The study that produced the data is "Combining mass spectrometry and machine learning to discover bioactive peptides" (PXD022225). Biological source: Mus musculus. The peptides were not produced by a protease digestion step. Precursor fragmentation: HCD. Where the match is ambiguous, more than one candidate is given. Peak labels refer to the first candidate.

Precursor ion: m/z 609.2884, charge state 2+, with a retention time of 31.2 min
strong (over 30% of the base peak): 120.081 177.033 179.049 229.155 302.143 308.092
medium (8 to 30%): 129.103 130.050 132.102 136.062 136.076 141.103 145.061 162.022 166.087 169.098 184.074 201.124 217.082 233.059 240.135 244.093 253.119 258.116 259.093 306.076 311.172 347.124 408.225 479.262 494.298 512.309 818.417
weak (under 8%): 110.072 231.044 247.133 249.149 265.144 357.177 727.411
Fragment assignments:
Imm-F	120.081
a2	141.103
y1	166.087
b2	169.098
b3	240.135
y2	253.119
b5	408.225
b6	479.262
b10	818.417
Top candidate: APAPAAGPGQM[+15.9949]SF
Certainty: 0.99
Mods: oxidation on M11; Formula: C53H80N14O17S; Precursor error: +6.2 ppm; Explained intensity: 19%; Bonds covered: 7 of 12; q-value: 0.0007; From protein: ATP synthase F(1) complex subunit delta, mitochondrial (Atp5f1d, Q9D3D9); Position in protein: 28-40; Observed mass: 1216.562 Da